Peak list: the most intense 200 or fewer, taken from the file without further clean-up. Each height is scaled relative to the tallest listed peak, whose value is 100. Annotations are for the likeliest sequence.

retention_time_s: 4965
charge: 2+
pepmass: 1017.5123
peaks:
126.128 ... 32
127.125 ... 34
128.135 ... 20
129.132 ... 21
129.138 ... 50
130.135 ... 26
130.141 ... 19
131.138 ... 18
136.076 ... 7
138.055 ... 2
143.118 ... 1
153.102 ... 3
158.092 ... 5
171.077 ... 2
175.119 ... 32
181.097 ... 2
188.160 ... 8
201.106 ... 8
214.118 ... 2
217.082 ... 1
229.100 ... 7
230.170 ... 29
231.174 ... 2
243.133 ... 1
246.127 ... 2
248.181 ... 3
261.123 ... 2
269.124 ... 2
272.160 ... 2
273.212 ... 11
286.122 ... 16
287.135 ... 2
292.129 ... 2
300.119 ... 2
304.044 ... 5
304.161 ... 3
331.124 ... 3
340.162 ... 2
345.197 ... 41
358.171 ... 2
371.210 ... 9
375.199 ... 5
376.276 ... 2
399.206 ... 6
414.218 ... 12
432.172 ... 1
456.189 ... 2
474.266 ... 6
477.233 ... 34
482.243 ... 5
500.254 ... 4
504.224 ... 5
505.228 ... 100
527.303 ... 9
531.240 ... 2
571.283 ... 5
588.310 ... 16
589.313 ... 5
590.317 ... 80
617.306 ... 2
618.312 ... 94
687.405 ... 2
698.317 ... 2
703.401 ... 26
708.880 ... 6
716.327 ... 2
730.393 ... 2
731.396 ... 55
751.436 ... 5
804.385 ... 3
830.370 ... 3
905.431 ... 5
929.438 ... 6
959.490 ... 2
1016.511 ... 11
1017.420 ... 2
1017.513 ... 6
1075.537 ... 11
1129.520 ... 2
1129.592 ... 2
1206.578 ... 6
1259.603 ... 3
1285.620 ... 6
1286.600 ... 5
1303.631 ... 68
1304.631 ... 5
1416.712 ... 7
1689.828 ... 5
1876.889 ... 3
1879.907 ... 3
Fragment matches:
126.128,reporter ion
127.125,reporter ion
128.135,reporter ion
129.132,reporter ion
129.138,reporter ion
130.135,reporter ion
130.141,reporter ion
131.138,reporter ion
158.092,y1-NH3+
175.119,y1+
201.106,int. PM-CO
214.118,int. NV
217.082,int. SE
229.100,int. PM
230.170,tag ion
231.174,tag ion 13C
272.160,int. GIT
286.122,int. PMG
287.135,y2-NH3+
304.161,y2+
331.124,int. SEN
345.197,b1+
358.171,y3-NH3+
375.199,y3+
399.206,int. IPMG
432.172,int. TSEN
474.266,y4+
477.233,a2+
500.254,int. PMGIT
505.228,b2+
571.283,y5-NH3+
588.310,y5+
589.313,y5+ 13C
590.317,a3+
618.312,b3+
703.401,a4+
731.396,b4+
804.385,y7+
905.431,y8+
959.490,b6+
1017.513,prec++
1075.537,y10+
1129.592,b8+
1206.578,y11+
1285.620,y12-H2O+
1286.600,y12-NH3+
1303.631,y12+
1304.631,y12+ 13C
1416.712,y13+
1689.828,y15+
Best hit: [TMT6plex]-DC[Carbamidomethyl]LIPMGITSENVAER
Match probability: 99%
Next best: none
Modified residues: a TMT 6/10/11-plex tag on the N-terminus and carbamidomethylation on C2 | Calculated mass: 2033.0125 Da | Precursor error: -1.2 ppm | Explained intensity: 86% | Protein: 3-ketoacyl-CoA thiolase B, peroxisomal (Acaa1b, Q8VCH0) | Residues: 176-191 | Neutral mass: 2033.010 Da | Residues the ladder does not order: G7-I8, S10-E11

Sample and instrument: The sample was obtained from Mus musculus. Sample conditions: material: liver. The sample was digested using trypsin. MS/MS acquired on Q Exactive HF.